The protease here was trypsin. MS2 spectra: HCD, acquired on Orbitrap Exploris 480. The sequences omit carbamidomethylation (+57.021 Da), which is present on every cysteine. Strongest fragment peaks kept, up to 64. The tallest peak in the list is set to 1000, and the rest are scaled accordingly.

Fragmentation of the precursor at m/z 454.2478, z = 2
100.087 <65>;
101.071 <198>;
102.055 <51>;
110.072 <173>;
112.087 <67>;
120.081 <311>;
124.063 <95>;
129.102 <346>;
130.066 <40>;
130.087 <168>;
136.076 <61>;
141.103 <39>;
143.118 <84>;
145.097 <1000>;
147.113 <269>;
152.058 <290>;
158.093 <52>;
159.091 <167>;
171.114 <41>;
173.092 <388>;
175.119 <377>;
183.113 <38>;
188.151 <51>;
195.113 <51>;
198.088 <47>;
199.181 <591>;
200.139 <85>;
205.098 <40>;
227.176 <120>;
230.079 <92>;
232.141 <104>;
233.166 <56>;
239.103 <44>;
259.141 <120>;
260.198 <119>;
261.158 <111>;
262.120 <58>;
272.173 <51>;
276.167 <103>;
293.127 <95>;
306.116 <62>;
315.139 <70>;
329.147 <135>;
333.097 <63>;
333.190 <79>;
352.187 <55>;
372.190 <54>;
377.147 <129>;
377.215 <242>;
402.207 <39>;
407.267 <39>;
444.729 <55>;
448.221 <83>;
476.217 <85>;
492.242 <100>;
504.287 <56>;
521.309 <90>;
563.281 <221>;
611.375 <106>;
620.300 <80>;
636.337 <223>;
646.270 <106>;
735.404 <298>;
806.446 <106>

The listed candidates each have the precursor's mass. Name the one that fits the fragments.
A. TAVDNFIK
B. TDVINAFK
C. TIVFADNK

A
Matched b and y ions: 9 for A, 2 for B and 3 for C.

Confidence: 99%
Fragment assignments:
* 120.081 = F immonium
* 129.102 = y1-H2O
* 130.087 = y1-NH3
* 145.097 = a2
* 147.113 = y1
* 173.092 = b2
* 260.198 = y2
* 261.158 = y4 2+
* 329.147 = int(VDN)
* 377.147 = int(DNF)
* 407.267 = y3
* 476.217 = int(VDNF)
* 504.287 = y4-NH3
* 521.309 = y4
* 636.337 = y5
* 735.404 = y6
* 806.446 = y7